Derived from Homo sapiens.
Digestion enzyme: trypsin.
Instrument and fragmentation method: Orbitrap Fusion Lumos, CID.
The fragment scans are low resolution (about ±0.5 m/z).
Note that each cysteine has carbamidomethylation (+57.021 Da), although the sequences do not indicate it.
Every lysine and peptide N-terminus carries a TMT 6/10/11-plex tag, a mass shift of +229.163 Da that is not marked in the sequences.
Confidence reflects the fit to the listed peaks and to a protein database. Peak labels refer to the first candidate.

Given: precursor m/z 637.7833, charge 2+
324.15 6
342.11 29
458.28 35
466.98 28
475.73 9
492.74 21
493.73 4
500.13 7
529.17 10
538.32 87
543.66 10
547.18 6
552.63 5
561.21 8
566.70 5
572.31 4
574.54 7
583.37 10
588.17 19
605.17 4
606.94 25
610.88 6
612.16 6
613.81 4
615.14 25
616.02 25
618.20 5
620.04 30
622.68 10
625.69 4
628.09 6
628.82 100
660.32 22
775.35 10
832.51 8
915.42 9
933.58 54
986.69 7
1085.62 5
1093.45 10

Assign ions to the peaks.
m/z 324.15: y2-H2O
m/z 342.11: y2
m/z 500.13: y4
m/z 561.21: b3
m/z 615.14: y5
m/z 628.82: precursor-H2O 2+
m/z 660.32: b4
m/z 775.35: b5
m/z 832.51: b6
m/z 915.42: b7-H2O
m/z 933.58: b7
m/z 1093.45: b8

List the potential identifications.
MAEVDGTCY - secure, 99%

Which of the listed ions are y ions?
y2, y4 and y5.

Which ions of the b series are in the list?
b3, b4, b5, b6, b7 and b8.

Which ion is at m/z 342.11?
m/z 342.11 is identified as y2, representing the last 2 residues (CY), charge 1+.

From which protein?
Isoform 1 of Immunoglobulin heavy constant alpha 1 (IGHA1, P01876-1), residues 345 to 353.